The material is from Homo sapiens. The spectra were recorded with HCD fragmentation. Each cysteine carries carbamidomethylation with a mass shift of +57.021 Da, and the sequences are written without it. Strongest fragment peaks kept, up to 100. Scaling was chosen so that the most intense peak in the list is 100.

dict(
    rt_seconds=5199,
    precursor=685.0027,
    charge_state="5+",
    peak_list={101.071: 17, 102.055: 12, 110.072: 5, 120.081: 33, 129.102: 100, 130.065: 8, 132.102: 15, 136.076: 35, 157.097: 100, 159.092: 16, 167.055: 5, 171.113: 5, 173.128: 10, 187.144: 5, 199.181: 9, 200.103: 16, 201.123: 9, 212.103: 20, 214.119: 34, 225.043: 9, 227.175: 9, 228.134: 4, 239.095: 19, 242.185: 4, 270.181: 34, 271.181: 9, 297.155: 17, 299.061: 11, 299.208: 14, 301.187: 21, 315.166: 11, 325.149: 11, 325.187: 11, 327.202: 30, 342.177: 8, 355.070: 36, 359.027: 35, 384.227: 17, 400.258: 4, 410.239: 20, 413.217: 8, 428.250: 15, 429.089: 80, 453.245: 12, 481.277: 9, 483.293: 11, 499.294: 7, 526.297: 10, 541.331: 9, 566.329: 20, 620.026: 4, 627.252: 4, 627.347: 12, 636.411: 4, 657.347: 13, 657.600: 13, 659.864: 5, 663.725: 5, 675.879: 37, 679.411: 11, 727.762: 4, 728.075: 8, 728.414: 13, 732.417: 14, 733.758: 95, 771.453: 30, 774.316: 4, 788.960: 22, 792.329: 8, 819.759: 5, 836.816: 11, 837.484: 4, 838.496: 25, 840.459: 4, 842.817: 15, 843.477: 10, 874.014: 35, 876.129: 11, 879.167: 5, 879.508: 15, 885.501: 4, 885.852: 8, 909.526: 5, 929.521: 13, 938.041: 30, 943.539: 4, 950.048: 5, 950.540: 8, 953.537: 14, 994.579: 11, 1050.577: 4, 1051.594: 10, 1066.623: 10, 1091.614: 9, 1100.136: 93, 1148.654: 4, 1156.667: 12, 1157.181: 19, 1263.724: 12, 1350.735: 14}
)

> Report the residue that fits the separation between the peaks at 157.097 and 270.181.
Difference 113.084, in line with leucine or isoleucine (L/I) (residue mass 113.084).

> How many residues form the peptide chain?
The peptide has 33 residues.

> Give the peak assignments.
101.07	imm(Q)
102.06	imm(E)
110.07	imm(H)
129.10	a1
157.10	b1
171.11	LG internal
173.13	VT-CO internal
199.18	LL-CO internal
200.10	AQ internal
201.12	VT internal
212.10	PN internal
214.12	GGV internal
227.18	LL internal
228.13	NI internal
242.19	a2
270.18	b2
299.21	a3
315.17	GGVT internal
325.19	LPN internal
327.20	b3
342.18	QGGV internal
384.23	b4
453.25	PNIQ internal
483.29	b5
526.30	y5-NH3
566.33	b6-H2O
627.35	y11(2+)
675.88	y12(2+)
679.41	b7-H2O
732.42	y13(2+)
733.76	y20(3+)
771.45	y21(3+)
788.96	y14(2+)
838.50	y15(2+)
874.01	y16(2+)
929.52	y17-NH3(2+)
938.04	y17(2+)
953.54	b10
994.58	y18(2+)
1051.59	y19(2+)
1091.61	b12-H2O
1100.14	y20(2+)
1156.67	y21(2+)
1350.74	y12

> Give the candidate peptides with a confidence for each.
[Carbamyl]-LLGGVTIAQGGVLPNIQAVLLPKKTESHKPGKN
Match confidence: secure

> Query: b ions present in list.
b1, b2, b3, b4, b5 and b10.